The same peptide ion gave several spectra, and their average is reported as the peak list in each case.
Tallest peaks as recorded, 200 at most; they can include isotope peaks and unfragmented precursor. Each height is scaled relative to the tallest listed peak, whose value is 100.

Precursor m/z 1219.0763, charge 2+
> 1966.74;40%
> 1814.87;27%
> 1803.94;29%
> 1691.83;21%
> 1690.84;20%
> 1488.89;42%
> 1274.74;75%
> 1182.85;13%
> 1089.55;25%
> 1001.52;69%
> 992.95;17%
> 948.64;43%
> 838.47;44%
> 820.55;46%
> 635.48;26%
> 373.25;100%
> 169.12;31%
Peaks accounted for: y10 at 992.95, y19 at 1814.87, b4 at 373.25, b8 at 838.47, b9 at 1001.52, b12 at 1274.74, b18 at 1690.84, b19 at 1803.94, b20 at 1966.74, y12-NH3 at 1089.55, b8-H2O at 820.55, b18 M+1 at 1691.83
Interpretation: SAVDHLSQYSGEGGGGGMLYVPAGK (90%)
Elemental formula: C105H161N29O36S; Matched intensity: 77%; Bonds covered: 9 of 24; Order not fixed by the main ion series: S1-D4, H5-L6, S7-Q8, S10-E12, G16-M18, V21-K25

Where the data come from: Source species: Zea mays. Fragmentation mode: HCD. The fragment scans are low resolution (about ±0.5 m/z).